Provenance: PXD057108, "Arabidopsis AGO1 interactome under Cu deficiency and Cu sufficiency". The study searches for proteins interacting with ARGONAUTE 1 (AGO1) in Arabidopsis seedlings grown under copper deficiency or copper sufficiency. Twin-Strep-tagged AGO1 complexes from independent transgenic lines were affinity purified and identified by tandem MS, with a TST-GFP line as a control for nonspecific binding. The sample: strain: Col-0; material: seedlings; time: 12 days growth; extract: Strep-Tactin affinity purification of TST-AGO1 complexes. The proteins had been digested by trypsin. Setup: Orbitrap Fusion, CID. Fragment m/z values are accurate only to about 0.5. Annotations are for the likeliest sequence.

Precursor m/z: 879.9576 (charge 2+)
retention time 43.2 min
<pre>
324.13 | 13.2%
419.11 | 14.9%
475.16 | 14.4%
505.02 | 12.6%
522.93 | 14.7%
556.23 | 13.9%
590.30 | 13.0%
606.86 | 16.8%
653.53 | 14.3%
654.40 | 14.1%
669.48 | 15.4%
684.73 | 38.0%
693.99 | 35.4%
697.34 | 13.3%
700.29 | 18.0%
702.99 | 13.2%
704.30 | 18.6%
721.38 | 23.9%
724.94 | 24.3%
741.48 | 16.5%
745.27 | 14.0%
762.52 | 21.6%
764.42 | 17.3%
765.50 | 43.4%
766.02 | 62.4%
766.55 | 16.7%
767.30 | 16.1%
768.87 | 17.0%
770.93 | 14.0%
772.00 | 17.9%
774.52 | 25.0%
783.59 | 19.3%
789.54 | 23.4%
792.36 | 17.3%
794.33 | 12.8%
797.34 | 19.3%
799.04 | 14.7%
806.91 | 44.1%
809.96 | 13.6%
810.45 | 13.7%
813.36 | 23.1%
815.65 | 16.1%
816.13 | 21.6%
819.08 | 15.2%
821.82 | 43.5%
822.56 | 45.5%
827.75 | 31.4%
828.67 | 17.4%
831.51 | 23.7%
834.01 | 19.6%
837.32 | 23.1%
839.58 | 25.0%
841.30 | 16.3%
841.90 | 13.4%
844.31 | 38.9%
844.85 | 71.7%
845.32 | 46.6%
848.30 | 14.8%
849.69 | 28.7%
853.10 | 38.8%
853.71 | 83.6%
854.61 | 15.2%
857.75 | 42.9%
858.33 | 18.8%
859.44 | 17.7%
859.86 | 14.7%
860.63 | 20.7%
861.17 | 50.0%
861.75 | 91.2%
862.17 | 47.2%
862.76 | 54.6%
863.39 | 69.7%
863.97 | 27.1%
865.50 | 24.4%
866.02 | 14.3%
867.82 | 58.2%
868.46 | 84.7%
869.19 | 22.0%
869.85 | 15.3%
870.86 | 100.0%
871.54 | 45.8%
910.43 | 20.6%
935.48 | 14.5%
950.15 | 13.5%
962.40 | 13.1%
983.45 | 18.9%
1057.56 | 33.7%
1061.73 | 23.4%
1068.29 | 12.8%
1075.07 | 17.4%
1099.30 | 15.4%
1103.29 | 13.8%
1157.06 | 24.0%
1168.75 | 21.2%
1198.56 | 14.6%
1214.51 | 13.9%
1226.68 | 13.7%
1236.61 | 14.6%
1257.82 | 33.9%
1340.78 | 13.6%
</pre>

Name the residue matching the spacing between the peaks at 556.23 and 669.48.
The difference is 113.25, which corresponds to leucine or isoleucine (L/I), residue mass 113.08.

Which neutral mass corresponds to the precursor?
Take the m/z, subtract 1.00728, multiply what remains by 2, and you get 1757.901 Da.

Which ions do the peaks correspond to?
ion	m/z
y4+	419.11
y5+	556.23
y6+	669.48
y12++	693.99
y7+	797.34
b15++	806.91
precursor-H2O++	870.86
y8+	910.43
b9+	962.40
y9+	1057.56
y11+	1257.82
b12+	1340.78

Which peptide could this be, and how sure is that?
SGLDEAEFLKLHSNAK (99%)

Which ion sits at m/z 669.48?
That's y6+ at m/z 669.48, in other words the last 6 residues (LHSNAK), charge 1+.

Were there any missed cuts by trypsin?
1, namely after K10.